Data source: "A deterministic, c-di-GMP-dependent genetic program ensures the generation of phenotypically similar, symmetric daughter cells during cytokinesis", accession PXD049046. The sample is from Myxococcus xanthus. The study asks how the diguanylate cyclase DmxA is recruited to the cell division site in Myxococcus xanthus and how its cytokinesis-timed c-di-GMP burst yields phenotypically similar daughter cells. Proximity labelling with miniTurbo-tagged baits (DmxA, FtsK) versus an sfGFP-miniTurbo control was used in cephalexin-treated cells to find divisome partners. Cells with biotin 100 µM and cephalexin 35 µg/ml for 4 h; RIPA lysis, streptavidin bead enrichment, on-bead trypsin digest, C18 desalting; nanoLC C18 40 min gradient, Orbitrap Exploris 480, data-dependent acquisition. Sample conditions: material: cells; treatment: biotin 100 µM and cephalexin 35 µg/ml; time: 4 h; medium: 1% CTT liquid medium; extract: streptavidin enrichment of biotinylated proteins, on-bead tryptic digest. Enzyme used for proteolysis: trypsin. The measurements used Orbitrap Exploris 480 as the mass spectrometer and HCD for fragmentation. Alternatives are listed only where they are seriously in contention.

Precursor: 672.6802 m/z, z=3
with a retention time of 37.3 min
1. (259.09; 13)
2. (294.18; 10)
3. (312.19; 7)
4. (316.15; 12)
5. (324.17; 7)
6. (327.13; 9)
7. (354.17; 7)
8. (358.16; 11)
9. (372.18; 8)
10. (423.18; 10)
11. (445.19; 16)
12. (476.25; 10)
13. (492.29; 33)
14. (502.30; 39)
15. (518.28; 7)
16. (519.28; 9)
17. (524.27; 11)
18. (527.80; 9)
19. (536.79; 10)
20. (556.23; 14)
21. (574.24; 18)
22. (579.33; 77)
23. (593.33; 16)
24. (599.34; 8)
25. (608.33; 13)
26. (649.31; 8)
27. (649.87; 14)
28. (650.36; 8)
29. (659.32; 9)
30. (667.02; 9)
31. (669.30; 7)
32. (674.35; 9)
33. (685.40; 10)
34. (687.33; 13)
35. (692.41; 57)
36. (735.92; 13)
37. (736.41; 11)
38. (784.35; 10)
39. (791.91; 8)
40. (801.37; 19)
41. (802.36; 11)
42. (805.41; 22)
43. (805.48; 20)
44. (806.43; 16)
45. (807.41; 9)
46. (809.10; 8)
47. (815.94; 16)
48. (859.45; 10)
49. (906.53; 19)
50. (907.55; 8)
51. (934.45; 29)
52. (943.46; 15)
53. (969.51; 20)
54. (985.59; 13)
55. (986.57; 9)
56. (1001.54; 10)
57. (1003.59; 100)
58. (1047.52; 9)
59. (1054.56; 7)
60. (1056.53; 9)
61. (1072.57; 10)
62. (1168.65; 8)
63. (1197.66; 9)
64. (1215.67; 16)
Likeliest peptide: PPKPEVYGTIEGVMSHFK
ID confidence: fairly confident
Modifications: none | Theoretical neutral mass: 2015.0186 Da | Precursor mass error: +0.1 ppm | Share of listed intensity explained: 14% | Protein match: NADH-quinone oxidoreductase subunit D (nuoD, Q1D8S7) | Residues: 318-335 | Taxon: Myxococcus xanthus | Precursor neutral mass: 2015.019 Da | Specificity: one end was not made by the enzyme
Peak annotations:
294.18: y2
518.28: y4
649.31: y5
805.41: y7
934.45: y8
1047.52: y9
524.27: y9++
969.51: b9
316.15: y5-H2O++
476.25: b9-H2O++